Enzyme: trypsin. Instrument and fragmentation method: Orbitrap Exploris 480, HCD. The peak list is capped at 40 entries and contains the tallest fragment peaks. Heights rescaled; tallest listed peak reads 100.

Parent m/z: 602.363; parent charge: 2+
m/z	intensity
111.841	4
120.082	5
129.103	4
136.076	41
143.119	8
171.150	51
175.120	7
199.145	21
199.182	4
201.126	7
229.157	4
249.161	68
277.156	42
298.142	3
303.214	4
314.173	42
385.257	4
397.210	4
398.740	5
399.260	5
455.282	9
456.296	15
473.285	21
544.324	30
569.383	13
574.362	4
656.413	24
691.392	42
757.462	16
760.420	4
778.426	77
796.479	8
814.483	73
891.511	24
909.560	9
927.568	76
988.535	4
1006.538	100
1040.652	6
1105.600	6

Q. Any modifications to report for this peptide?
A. None to report.

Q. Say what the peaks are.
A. 229.16 -> y_2+, 385.26 -> y_3+, 456.30 -> y_4+, 569.38 -> y_5+, 656.41 -> y_6+, 757.46 -> y_7+, 814.48 -> y_8+, 927.57 -> y_9+, 1040.65 -> y_10+, 277.16 -> b_2+, 796.48 -> y_8-H2O+, 398.74 -> y_8-H2O++, 909.56 -> y_9-H2O+, 455.28 -> y_9-H2O++, 249.16 -> a_2+, 201.13 -> internal SI, 136.08 -> imm(Y)

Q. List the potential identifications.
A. YLLGTSIARPL - high

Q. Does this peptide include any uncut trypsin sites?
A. Count: 0.

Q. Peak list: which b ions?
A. b2.

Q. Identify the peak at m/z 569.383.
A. The peak at m/z 569.383 comes from y_5+, that is, the last 5 residues (IARPL), charge 1+.